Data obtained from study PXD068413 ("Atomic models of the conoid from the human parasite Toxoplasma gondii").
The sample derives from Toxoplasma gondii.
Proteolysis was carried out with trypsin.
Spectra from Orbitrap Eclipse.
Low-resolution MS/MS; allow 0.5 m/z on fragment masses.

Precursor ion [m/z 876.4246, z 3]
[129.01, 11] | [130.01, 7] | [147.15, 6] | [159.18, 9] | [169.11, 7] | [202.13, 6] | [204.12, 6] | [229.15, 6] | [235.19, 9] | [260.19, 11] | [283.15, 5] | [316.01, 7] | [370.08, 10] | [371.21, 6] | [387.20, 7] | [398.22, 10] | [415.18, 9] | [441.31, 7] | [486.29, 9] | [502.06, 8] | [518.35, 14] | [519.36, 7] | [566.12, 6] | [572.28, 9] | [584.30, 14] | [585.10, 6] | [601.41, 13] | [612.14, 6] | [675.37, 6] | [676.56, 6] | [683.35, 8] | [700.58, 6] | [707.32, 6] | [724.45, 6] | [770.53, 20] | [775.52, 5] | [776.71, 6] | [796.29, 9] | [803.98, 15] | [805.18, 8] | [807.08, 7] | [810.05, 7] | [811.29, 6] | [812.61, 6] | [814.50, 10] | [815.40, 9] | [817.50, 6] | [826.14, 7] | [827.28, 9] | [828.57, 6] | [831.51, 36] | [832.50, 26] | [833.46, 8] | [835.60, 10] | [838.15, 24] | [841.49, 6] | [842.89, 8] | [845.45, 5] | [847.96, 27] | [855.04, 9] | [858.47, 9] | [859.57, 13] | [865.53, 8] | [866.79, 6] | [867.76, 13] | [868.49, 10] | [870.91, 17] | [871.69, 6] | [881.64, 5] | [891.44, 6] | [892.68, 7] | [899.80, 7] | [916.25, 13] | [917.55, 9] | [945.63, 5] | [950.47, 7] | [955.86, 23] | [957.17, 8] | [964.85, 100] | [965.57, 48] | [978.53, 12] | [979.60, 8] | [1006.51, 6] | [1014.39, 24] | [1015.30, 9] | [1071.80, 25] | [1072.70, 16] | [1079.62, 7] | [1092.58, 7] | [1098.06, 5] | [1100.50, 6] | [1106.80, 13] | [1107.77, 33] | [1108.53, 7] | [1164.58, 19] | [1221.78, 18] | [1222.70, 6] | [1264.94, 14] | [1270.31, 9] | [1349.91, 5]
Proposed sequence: VSNNADVPHSQEKDKFPTDEELK
ID confidence: near certain, 99%
Modifications: none
Calculated monoisotopic mass: 2626.2511 Da
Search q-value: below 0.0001
Protein's organism: Toxoplasma gondii
Stretches of unproven order: S2-N4, H9-S10, Q11-E12, P17-D19, E20-L22
Annotation:
* 147.15 = y1 +K
* 518.35 = y4 +EEL
* 831.51 = y7 +PTD
* 978.53 = y8 +F
* 1106.80 = y9 +K
* 1221.78 = y10 +D
* 1349.91 = y11 +K
* 675.37 = y11(2+)
* 803.98 = y13(2+) +QE
* 916.25 = y15(2+) +HS
* 964.85 = y16(2+) +P
* 1014.39 = y17(2+) +V
* 1071.80 = y18(2+) +D
* 1264.94 = y22(2+)
* 415.18 = b4
* 486.29 = b5 +A
* 601.41 = b6 +D
* 700.58 = b7 +V
* 169.11 = b2-H2O
* 283.15 = b3-H2O
* 398.22 = b4-NH3
* 584.30 = b6-NH3
* 917.55 = b9-NH3
* 159.18 = a2
* 814.50 = y7-NH3 or y21(3+)
* 870.91 = prec-H2O(3+)
* 979.60 = y8 iso1
* 1222.70 = y10 iso1